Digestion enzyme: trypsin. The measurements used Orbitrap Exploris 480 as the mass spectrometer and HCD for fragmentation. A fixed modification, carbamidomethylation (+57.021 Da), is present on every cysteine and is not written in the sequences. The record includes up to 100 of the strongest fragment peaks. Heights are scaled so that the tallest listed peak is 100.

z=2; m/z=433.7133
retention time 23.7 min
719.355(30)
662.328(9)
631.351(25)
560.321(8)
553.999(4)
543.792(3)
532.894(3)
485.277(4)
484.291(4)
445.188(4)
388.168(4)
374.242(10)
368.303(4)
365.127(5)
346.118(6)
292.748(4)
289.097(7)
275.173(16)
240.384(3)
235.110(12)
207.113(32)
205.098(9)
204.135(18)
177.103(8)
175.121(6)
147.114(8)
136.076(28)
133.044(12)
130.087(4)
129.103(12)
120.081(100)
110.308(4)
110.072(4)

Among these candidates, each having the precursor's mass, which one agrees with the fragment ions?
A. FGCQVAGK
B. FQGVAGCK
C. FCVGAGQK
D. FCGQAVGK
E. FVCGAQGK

Select A (FGCQVAGK). The number of matched b and y ions is 8 for A, 2 for B, 3 for C, 5 for D and 3 for E.

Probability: 99%
Ions assigned:
ion	m/z
immonium F	120.081
y1-18	129.103
y1-17	130.087
immonium C(cam)	133.044
y1	147.114
a2	177.103
y2	204.135
b2	205.098
y3	275.173
internal CQ	289.097
internal GCQ	346.118
b3	365.127
y4	374.242
internal CQV	388.168
internal GCQV	445.188
y5-17	485.277
y6	662.328
y7	719.355